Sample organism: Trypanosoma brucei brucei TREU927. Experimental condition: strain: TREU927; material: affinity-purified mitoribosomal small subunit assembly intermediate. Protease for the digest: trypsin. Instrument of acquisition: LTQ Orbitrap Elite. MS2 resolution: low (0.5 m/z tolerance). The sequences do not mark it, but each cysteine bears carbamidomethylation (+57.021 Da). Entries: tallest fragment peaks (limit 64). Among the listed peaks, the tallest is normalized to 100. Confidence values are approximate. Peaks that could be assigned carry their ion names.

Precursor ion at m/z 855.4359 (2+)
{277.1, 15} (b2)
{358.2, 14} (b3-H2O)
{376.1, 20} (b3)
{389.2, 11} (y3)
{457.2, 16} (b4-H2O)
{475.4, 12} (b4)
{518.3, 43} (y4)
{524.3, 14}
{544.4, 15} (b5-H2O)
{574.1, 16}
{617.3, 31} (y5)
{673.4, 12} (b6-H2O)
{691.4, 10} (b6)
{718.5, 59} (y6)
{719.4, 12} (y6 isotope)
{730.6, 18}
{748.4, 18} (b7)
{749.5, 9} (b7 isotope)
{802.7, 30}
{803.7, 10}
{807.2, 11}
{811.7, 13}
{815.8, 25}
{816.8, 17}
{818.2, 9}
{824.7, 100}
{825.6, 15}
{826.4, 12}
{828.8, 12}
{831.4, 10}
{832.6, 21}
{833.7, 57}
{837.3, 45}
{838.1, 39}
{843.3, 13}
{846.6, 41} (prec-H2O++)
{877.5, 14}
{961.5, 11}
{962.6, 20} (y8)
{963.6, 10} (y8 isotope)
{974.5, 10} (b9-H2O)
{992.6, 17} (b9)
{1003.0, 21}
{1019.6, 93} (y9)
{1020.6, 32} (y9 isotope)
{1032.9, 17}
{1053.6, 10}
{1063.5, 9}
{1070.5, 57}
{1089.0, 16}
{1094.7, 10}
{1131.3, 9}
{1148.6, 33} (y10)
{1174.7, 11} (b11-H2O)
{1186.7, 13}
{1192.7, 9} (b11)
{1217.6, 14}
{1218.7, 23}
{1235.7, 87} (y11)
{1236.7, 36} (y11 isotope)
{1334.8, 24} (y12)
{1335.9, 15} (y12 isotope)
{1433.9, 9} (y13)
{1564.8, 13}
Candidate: EFVVSEGIMTVEEIK - near certain, 99%
Modified residues: none | Share of listed intensity explained: 51% | Bonds covered: 10 of 14 | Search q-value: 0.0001 | Protein match: pyruvate dehydrogenase (acetyl-transferring) (Tb10.389.0890, Q388X3) | Organism: Trypanosoma brucei | Order taken from the database: E1-F2, I8-M9, E13-K15